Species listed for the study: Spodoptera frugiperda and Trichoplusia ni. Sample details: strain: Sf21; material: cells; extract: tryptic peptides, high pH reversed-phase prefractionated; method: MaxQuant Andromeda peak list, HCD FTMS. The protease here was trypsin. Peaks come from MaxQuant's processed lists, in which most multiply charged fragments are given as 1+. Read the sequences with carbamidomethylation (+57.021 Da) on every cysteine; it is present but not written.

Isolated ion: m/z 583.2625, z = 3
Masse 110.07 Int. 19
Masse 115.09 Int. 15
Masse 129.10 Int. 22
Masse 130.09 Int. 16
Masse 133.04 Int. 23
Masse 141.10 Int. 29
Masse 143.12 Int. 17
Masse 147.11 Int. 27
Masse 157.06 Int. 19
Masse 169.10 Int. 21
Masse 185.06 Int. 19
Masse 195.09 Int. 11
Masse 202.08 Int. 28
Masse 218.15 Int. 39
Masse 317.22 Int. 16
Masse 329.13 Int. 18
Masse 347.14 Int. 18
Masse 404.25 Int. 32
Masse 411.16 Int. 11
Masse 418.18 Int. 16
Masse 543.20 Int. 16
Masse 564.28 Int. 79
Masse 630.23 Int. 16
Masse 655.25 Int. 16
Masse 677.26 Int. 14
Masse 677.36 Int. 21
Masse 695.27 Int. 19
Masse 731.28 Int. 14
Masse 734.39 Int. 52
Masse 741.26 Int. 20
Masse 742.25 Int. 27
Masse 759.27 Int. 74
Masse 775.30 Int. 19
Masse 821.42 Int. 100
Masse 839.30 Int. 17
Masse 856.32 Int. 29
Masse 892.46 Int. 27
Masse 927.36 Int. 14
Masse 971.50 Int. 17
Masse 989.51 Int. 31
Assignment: SNM[Oxidation]GHSEPASGLCSVAK, probability 99%
Modifications: oxidation on M3 | Calculated mass: 1746.7665 Da | Mass error: -0.5 ppm | Share of listed intensity explained: 89% | Cleavages seen: 13 of 16 | Neutral mass: 1746.766 Da | Order not fixed by the main ion series: S1-N2, M3-H5
Ions assigned: imm(H) = 110.07, y1-H2O = 129.10, y1-NH3 = 130.09, imm(C(cam)) = 133.04, int(PA-CO) = 141.10, y1 = 147.11, int(PA) = 169.10, b2-NH3 = 185.06, int(GH) = 195.09, b2 = 202.08, y2 = 218.15, y3 = 317.22, int(CSV-H2O) = 329.13, int(CSV) = 347.14, y4 = 404.25, int(SGLC) = 418.18, b5 = 543.20, y5 = 564.28, b6 = 630.23, y6 = 677.36, b7-CH4SO = 695.27, a7 = 731.28, y7 = 734.39, b7-H2O = 741.26, b7-NH3 = 742.25, b7 = 759.27, y8 = 821.42, b8-NH3 = 839.30, b8 = 856.32, y9 = 892.46, b9 = 927.36, y10-H2O = 971.50, y10 = 989.51